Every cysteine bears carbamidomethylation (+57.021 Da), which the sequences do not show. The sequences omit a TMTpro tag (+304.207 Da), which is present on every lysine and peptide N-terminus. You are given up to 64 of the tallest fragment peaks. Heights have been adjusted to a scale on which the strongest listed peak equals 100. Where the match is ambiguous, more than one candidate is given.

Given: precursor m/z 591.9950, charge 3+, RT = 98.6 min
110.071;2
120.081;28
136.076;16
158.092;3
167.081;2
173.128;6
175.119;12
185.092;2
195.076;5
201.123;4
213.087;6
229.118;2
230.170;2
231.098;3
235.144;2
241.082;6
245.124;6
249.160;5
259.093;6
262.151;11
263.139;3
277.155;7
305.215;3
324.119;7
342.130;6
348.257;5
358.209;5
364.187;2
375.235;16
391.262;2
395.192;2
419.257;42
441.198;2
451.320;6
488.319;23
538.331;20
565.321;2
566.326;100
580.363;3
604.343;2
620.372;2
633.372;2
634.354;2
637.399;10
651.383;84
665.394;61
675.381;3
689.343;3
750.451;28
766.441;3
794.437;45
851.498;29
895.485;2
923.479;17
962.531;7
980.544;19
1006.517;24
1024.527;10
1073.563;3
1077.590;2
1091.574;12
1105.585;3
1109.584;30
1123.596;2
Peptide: NFVEETVYLLSR
Confidence: secure
Molecular formula: C75[13C]7H129N17[15N]2O24
Calculated monoisotopic mass: 1772.9633 Da
Mass error: -0.1 ppm
Cleavages seen: 11 of 11
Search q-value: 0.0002
Measured neutral mass: 1772.963 Da
Assignments:
110.071;2 (none)
120.081;28 (immonium F)
136.076;16 (immonium Y)
158.092;3 (y1-NH3)
167.081;2 (none)
173.128;6 (internal TV-CO)
175.119;12 (y1)
185.092;2 (none)
195.076;5 (none)
201.123;4 (internal TV)
213.087;6 (internal ET-H2O)
229.118;2 (internal VE)
230.170;2 (none)
231.098;3 (internal ET)
235.144;2 (internal VY-CO)
241.082;6 (internal EE-H2O)
245.124;6 (y2-NH3)
249.160;5 (internal YL-CO)
259.093;6 (internal EE)
262.151;11 (y2)
263.139;3 (internal VY)
277.155;7 (internal YL)
305.215;3 (tag ion)
324.119;7 (none)
342.130;6 (none)
348.257;5 (none)
358.209;5 (y3-NH3)
364.187;2 (internal TVY)
375.235;16 (y3)
391.262;2 (a1)
395.192;2 (none)
419.257;42 (b1)
441.198;2 (none)
451.320;6 (none)
488.319;23 (y4)
538.331;20 (a2)
565.321;2 (none)
566.326;100 (b2)
580.363;3 (none)
604.343;2 (none)
620.372;2 (none)
633.372;2 (y5-H2O)
634.354;2 (y5-NH3)
637.399;10 (a3)
651.383;84 (y5)
665.394;61 (b3)
675.381;3 (none)
689.343;3 (none)
750.451;28 (y6)
766.441;3 (a4)
794.437;45 (b4)
851.498;29 (y7)
895.485;2 (a5)
923.479;17 (b5)
962.531;7 (y8-H2O)
980.544;19 (y8)
1006.517;24 (b6-H2O)
1024.527;10 (b6)
1073.563;3 (none)
1077.590;2 (none)
1091.574;12 (y9-H2O)
1105.585;3 (b7-H2O)
1109.584;30 (y9)
1123.596;2 (b7)

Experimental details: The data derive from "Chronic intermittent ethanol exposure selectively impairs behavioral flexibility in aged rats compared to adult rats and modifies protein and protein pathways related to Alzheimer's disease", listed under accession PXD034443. Sample source (organism): Rattus norvegicus. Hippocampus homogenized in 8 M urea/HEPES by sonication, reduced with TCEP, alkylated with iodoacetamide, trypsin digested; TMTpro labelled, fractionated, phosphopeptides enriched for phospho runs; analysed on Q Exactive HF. The sample was digested using trypsin. What were the spectra measured on? Q Exactive HF.